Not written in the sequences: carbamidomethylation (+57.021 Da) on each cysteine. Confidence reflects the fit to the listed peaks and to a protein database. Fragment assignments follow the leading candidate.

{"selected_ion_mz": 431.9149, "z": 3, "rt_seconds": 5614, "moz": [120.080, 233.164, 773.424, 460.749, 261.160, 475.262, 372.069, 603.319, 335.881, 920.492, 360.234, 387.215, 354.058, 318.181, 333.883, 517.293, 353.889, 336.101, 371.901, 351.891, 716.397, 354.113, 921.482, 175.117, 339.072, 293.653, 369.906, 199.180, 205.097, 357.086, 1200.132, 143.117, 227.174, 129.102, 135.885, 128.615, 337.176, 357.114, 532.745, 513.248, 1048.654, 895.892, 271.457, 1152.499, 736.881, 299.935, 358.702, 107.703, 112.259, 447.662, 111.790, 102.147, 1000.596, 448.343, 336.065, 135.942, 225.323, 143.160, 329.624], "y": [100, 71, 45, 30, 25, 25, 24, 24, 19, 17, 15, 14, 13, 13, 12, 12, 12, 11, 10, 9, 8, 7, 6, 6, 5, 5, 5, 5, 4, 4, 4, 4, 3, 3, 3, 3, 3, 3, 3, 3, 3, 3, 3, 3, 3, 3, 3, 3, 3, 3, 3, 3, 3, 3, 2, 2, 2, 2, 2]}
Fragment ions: 120.080 -> imm. F, 233.164 -> a2, 773.424 -> y7, 460.749 -> y8^2, 261.160 -> b2, 475.262 -> y4, 603.319 -> y5, 920.492 -> y8, 360.234 -> y3, 387.215 -> y7^2, 318.181 -> internal LFG, 517.293 -> y9^2, 716.397 -> y6, 175.117 -> y1, 293.653 -> y5-NH3^2, 199.180 -> internal LL-CO, 205.097 -> internal FG, 227.174 -> internal LL, 358.702 -> y6^2
Possible sequences:
#1 FLLFGIQDGKR	leaning, 70%
#2 FLLFGLQN[Deamidated]GKR	doubtful, 20%
More than one peptide fits the precursor and some of the fragments.

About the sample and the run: The sample is from Homo sapiens. The proteins underwent trypsin digestion. The technique used to fragment the peptides was HCD.